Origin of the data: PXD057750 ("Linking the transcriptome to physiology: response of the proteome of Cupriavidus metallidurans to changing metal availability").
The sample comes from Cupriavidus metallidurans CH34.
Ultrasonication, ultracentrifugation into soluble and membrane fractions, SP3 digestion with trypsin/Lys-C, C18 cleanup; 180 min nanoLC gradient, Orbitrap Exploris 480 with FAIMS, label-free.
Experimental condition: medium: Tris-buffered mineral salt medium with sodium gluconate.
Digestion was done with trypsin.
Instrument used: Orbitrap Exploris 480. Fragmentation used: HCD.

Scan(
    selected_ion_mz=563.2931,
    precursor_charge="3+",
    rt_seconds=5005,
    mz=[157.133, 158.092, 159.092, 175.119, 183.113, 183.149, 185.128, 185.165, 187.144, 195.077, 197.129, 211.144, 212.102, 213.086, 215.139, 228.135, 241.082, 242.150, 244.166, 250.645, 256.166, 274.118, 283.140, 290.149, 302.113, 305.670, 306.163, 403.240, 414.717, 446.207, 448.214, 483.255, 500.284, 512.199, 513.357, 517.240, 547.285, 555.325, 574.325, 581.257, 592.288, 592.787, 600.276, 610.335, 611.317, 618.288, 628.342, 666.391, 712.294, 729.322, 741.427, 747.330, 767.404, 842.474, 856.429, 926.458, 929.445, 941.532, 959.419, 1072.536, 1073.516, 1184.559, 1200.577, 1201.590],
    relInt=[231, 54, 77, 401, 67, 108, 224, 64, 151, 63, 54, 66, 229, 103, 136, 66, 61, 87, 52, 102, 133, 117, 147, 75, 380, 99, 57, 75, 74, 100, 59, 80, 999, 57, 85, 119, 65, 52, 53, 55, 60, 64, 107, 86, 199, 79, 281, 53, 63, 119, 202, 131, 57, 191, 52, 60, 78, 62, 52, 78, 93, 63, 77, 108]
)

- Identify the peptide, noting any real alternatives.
  NPAYATEVTLQPLDR
ID confidence: 99%

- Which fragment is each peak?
  158.092 [y1-NH3] | 175.119 [y1] | 183.149 [PL-CO internal] | 187.144 [TL-CO internal] | 195.077 [b2-NH3] | 197.129 [TL-H2O internal] | 211.144 [PL internal] | 212.102 [b2] | 215.139 [TL internal] | 242.150 [LQ internal] | 250.645 [y4^2] | 283.140 [b3] | 290.149 [y2] | 305.670 [y5-H2O^2] | 306.163 [y5-NH3^2] | 446.207 [b4] | 483.255 [y4-NH3] | 500.284 [y4] | 517.240 [b5] | 600.276 [b6-H2O] | 610.335 [y5-H2O] | 611.317 [y5-NH3] | 618.288 [b6] | 628.342 [y5] | 729.322 [b7-H2O] | 741.427 [y6] | 747.330 [b7] | 842.474 [y7] | 929.445 [b9-H2O] | 941.532 [y8]

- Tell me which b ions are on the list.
  b2, b3, b4, b5, b6 and b7.